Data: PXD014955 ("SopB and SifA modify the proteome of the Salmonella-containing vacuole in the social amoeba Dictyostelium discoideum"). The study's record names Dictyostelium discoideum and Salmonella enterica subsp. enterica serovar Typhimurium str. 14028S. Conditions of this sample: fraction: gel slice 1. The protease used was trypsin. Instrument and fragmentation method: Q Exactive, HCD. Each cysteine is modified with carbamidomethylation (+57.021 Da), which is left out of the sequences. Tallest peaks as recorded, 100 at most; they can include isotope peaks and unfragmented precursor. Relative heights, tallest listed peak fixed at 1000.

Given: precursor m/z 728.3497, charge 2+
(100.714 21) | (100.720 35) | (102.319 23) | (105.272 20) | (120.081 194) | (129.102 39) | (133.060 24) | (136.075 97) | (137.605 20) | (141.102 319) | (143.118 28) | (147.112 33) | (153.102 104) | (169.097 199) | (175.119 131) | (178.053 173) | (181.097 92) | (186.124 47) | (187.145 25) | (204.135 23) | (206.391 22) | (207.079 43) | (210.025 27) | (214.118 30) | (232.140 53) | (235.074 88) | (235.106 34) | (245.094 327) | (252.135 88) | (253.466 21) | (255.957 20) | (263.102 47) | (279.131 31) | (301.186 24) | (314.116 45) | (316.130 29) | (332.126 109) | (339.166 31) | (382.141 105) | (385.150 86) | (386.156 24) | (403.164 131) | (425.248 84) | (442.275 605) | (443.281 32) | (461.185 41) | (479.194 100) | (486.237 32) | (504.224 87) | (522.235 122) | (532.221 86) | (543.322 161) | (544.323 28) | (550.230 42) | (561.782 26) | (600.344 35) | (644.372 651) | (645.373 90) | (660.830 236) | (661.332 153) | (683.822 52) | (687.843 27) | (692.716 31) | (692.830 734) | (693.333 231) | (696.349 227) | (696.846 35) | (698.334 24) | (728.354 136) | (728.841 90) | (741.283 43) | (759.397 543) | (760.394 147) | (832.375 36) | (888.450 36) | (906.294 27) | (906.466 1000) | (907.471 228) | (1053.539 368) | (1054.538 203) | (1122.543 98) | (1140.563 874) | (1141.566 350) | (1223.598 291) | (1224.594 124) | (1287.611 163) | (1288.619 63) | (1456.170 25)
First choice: APM(+15.99)SFFDTTPLGR
Probability: 0.99
PTMs: oxidation on M3 | Theoretical neutral mass: 1454.6864 Da | Matched intensity: 86% | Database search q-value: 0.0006 | Protein: ABC transporter C family member 3 (abcC3, Q54JR2) | Protein positions: 828-840 | Measured neutral mass: 1454.685 Da
Peaks accounted for:
120.081  F immonium
141.102  a2
169.097  b2
175.119  y1
207.079  int(M(+15.99)S-CO)
232.140  y2
235.074  int(M(+15.99)S)
235.106  int(SF)
245.094  int(PM(+15.99))
252.135  b3-CH4SO
263.102  int(FD)
314.116  int(PM(+15.99)S-H2O)
316.130  b3
332.126  int(PM(+15.99)S)
339.166  b4-CH4SO
382.141  int(M(+15.99)SF)
385.150  b4-H2O
386.156  b4-H2O iso1
403.164  b4
425.248  y4-NH3
442.275  y4
443.281  y4 iso1
479.194  int(PM(+15.99)SF)
486.237  b5-CH4SO
522.235  a5
532.221  b5-H2O
543.322  y5
544.323  y5 iso1
550.230  b5
561.782  y10-H2O 2+
644.372  y6
645.373  y6 iso1
660.830  y12-CH4SO 2+
661.332  y12-CH4SO 2+ iso1
683.822  y12-H2O 2+
692.830  y12 2+
693.333  y12 2+ iso1
696.349  parent-CH4SO 2+
696.846  parent-CH4SO 2+ iso1
759.397  y7
760.394  y7 iso1
888.450  y8-H2O
906.466  y8
907.471  y8 iso1
1053.539  y9
1054.538  y9 iso1
1140.563  y10
1141.566  y10 iso1
1223.598  y11-CH4SO
1224.594  y11-CH4SO iso1
1287.611  y11
1288.619  y11 iso1